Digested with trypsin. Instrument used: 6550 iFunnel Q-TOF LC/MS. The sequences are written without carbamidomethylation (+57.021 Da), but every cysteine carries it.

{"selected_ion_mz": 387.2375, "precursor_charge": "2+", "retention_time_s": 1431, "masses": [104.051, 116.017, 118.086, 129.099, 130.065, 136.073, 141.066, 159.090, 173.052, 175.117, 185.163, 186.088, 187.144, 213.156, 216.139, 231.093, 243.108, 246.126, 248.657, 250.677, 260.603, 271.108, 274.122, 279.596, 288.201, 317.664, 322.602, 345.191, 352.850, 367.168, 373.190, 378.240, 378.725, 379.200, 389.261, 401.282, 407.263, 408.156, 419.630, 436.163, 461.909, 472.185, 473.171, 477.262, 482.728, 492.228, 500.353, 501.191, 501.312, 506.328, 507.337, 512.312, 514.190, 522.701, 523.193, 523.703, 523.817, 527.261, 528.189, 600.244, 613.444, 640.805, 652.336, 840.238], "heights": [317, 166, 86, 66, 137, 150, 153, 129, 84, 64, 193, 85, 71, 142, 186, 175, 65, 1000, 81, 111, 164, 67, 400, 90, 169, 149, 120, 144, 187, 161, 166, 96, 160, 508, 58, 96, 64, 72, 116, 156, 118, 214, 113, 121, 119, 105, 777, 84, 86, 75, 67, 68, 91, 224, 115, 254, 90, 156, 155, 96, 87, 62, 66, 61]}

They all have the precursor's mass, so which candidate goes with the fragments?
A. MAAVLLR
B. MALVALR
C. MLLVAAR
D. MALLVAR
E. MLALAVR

Answer: A

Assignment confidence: 0.85
Peak assignments: a3 (246.126) | y4 (500.353) | b3 (274.122) | imm M (104.051) | y2 (288.201) | b4 (373.190) | precursor-NH3^2 (378.725) | a4 (345.191) | y4^2 (250.677) | precursor-H2O^2 (378.240) | y3 (401.282) | y1 (175.117)